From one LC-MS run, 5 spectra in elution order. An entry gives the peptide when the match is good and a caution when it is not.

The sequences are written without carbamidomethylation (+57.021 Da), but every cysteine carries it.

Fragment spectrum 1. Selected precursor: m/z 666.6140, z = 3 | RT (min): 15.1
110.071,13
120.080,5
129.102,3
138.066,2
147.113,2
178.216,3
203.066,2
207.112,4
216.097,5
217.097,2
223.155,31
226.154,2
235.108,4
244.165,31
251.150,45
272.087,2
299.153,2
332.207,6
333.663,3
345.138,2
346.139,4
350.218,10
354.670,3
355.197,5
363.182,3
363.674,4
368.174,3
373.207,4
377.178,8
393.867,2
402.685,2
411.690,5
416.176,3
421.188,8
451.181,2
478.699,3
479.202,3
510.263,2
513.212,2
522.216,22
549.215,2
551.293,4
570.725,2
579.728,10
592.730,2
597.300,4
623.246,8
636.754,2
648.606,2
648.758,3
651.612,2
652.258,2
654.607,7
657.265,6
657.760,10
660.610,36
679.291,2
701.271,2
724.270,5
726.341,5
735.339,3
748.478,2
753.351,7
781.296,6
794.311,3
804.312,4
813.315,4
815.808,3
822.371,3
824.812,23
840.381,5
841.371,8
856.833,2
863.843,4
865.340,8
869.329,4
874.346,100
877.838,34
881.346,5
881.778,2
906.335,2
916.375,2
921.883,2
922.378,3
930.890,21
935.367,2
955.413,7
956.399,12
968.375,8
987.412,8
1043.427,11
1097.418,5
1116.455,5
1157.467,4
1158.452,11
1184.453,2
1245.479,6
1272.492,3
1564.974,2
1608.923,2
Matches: {"HIVSNDSSDSDDESHEPK": 0.99}
Mods: none; Error: -2.2 ppm
Identified fragments:
y1 147.113
y2 244.165
y3 373.207
y4 510.263
y5 597.300
y5++ 299.153
y6 726.341
y6++ 363.674
y7 841.371
y7++ 421.188
y8 956.399
y8++ 478.699
y9 1043.427
y9++ 522.216
y10 1158.452
y10++ 579.728
y11 1245.479
y11++ 623.246
y13++ 724.270
y14++ 781.296
y15++ 824.812
y16++ 874.346
y17++ 930.890
b2 251.150
b3 350.218
b5 551.293
b6++ 333.663
b7 753.351
b7++ 377.178
b8 840.381
b9 955.413
b11 1157.467
b12 1272.492
b12++ 636.754
b13++ 701.271
b15++ 813.315
b16++ 877.838
y1-H2O 129.102
y2-H2O 226.154
y3-H2O 355.197
y6-H2O++ 354.670
y12-H2O++ 657.760
y15-H2O++ 815.808
y16-H2O++ 865.340
y17-H2O++ 921.883
y17-NH3++ 922.378
b3-H2O 332.207
b7-H2O 735.339
b7-H2O++ 368.174
b8-H2O 822.371
b8-H2O++ 411.690
b10-NH3++ 513.212
b11-NH3++ 570.725
b15-H2O++ 804.312
b16-NH3++ 869.329
a2 223.155
precursor-H2O+++ 660.610
int DS 203.066
int VSND 416.176
imm. H 110.071
y8++ isotope 479.202

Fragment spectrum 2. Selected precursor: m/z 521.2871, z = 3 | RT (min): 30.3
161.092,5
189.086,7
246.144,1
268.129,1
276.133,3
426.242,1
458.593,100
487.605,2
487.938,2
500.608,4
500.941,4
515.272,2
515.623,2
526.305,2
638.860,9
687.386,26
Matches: {"TSPPQPVNPPRPFK": 0.60}
Identified fragments:
y9++ 526.305
y11++ 638.860
y11+++ 426.242
y12++ 687.386
y12+++ 458.593
y13+++ 487.605
b2 189.086
b3-H2O 268.129
a2 161.092
y13+++ isotope 487.938

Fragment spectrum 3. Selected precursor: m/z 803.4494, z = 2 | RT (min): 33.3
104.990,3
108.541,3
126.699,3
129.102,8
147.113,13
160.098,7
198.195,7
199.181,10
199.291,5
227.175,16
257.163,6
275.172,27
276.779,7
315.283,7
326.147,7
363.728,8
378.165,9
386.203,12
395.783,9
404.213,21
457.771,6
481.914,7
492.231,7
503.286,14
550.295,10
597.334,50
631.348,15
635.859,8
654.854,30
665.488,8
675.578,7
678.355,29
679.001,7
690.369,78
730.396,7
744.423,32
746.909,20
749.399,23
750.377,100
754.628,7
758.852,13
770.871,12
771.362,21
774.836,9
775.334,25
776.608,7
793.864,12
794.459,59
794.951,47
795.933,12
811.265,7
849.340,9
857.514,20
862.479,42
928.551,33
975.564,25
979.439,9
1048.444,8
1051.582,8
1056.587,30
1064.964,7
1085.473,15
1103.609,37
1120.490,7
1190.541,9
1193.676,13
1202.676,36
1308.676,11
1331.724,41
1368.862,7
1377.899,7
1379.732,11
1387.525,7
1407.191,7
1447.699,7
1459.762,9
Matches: {"IIADHQAILQVEQK": 0.99}
Mods: none; Error: -2.7 ppm
Identified fragments:
y1 147.113
y2 275.172
y3 404.213
y4 503.286
y5 631.348
y6 744.423
y7 857.514
y8 928.551
y9 1056.587
y10 1193.676
y10++ 597.334
y11 1308.676
y11++ 654.854
y12 1379.732
y12++ 690.369
y13++ 746.909
b2 227.175
b5 550.295
b6 678.355
b7 749.399
b8 862.479
b9 975.564
b10 1103.609
b11 1202.676
b12 1331.724
b13 1459.762
b13++ 730.396
y1-H2O 129.102
y3-H2O 386.203
a2 199.181
precursor-H2O++ 794.459
precursor-NH3++ 794.951

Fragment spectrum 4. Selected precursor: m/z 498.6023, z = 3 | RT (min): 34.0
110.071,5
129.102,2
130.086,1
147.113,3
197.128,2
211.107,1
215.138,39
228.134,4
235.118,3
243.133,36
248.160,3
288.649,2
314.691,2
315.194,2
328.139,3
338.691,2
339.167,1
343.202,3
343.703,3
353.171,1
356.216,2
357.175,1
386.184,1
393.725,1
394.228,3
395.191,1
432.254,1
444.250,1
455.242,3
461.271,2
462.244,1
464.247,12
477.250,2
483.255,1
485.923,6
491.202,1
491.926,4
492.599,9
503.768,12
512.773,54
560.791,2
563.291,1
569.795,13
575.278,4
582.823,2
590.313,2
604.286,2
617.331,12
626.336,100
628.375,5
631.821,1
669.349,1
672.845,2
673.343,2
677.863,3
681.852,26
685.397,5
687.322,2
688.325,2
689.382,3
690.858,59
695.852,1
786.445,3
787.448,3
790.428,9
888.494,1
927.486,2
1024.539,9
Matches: {"LELNPHTVENVTK": 0.99}
Mods: none; Error: -2.3 ppm
Identified fragments:
y1 147.113
y2 248.160
y4 461.271
y5 590.313
y6 689.382
y7 790.428
y8 927.486
y8++ 464.247
y9 1024.539
y9++ 512.773
y10++ 569.795
y11++ 626.336
y12++ 690.858
b2 243.133
b3 356.216
y1-H2O 129.102
y1-NH3 130.086
y8-H2O++ 455.242
y9-H2O++ 503.768
y10-H2O++ 560.791
y11-H2O++ 617.331
y12-H2O++ 681.852
a2 215.138
precursor-H2O+++ 492.599
int LN 228.134
int PH 235.118
int ELN-H2O 339.167
int ELN 357.175
int LNPH 462.244
imm. H 110.071

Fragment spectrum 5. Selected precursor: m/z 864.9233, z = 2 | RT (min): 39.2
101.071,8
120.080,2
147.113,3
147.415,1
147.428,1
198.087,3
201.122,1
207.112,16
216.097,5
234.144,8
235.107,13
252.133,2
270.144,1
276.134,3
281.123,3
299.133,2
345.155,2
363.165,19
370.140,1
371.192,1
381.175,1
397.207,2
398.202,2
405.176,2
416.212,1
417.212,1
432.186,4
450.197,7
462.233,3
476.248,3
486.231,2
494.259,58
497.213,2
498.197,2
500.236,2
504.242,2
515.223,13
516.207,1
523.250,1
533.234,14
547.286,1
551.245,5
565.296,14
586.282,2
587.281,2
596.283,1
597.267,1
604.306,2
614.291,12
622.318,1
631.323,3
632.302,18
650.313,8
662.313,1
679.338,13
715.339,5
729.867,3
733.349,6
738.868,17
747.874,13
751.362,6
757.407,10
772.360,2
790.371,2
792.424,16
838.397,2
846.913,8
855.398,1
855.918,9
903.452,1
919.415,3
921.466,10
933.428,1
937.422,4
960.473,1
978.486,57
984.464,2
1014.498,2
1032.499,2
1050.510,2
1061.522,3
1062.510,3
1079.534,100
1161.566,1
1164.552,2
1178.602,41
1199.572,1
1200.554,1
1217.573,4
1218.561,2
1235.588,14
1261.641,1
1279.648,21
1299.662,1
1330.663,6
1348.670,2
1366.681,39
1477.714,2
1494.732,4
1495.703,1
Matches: {"SFQSTVTGELNAPYSK": 0.99}
Mods: none; Error: -2.6 ppm
Identified fragments:
y1 147.113
y2 234.144
y3 397.207
y4 494.259
y5 565.296
y6 679.338
y7 792.424
y8 921.466
y9 978.486
y10 1079.534
y11 1178.602
y12 1279.648
y13 1366.681
y14 1494.732
y14++ 747.874
b2 235.107
b3 363.165
b4 450.197
b5 551.245
b6 650.313
b7 751.362
b9 937.422
b10 1050.510
b11 1164.552
b12 1235.588
b14 1495.703
y4-H2O 476.248
y5-H2O 547.286
y6-NH3 662.313
y8-H2O 903.452
y9-H2O 960.473
y10-H2O 1061.522
y10-NH3 1062.510
y11-NH3 1161.566
y12-H2O 1261.641
y12-H2O++ 631.323
y13-H2O 1348.670
y14-H2O++ 738.868
b3-H2O 345.155
b4-H2O 432.186
b5-H2O 533.234
b6-H2O 632.302
b7-H2O 733.349
b8-H2O 790.371
b9-H2O 919.415
b10-H2O 1032.499
b12-H2O 1217.573
b12-NH3 1218.561
a2 207.112
a5 523.250
a6 622.318
precursor-H2O++ 855.918
int QS-H2O 198.087
int TV 201.122
int QS 216.097
int FQ 276.134
int QSTV 416.212
imm. Q 101.071
imm. F 120.080

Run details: Sample conditions: run type: standard. Fragmentation technique: HCD. Source: synthetic peptides.